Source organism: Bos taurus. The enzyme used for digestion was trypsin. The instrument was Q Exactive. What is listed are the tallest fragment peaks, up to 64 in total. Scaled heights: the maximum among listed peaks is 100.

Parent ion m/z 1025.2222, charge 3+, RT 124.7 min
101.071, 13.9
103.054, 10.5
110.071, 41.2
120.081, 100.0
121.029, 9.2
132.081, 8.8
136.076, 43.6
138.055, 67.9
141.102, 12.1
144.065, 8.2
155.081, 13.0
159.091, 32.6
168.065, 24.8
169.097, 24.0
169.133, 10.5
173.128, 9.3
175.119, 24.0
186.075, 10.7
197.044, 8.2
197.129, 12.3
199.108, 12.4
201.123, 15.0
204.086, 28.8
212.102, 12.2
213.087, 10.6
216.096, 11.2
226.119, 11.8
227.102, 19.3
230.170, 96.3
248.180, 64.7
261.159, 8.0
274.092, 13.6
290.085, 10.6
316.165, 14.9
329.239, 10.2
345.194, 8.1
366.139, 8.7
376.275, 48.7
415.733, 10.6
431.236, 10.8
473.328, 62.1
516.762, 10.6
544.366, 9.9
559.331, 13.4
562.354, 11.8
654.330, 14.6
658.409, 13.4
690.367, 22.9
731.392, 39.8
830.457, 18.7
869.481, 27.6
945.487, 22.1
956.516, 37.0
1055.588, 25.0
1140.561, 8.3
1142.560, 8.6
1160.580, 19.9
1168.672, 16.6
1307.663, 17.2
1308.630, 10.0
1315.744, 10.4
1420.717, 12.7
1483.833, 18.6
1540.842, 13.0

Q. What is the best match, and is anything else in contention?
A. [TMT6plex]-VTWDVDSQFLLGPAFLVSPVLEANAR (0.99)

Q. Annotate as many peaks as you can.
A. 175.12 is y1; 431.24 is y4; 869.48 is y8; 956.52 is y9; 1055.59 is y10; 1168.67 is y11; 1315.74 is y12; 1483.83 is y14; 1540.84 is y15; 329.24 is b1; 731.39 is b4; 830.46 is b5; 945.49 is b6; 1160.58 is b8; 1307.66 is b9; 1420.72 is b10; 1142.56 is b8-H2O; 226.12 is int GPA; 316.17 is int PAF; 101.07 is imm(Q); 120.08 is imm(F); 159.09 is imm(W); 230.17 is intact tag

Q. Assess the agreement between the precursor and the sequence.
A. Referenced to the computed m/z of 1025.2235, the error is -1.3 ppm.

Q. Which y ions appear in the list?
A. y1, y4, y8, y9, y10, y11, y12, y14 and y15.

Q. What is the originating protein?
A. Maltase-glucoamylase (MGAM, A0ABI0NWJ5), residues 1618 to 1643.

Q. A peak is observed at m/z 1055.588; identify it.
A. It is y10 at m/z 1055.588: the last 10 residues (VSPVLEANAR), charge 1+.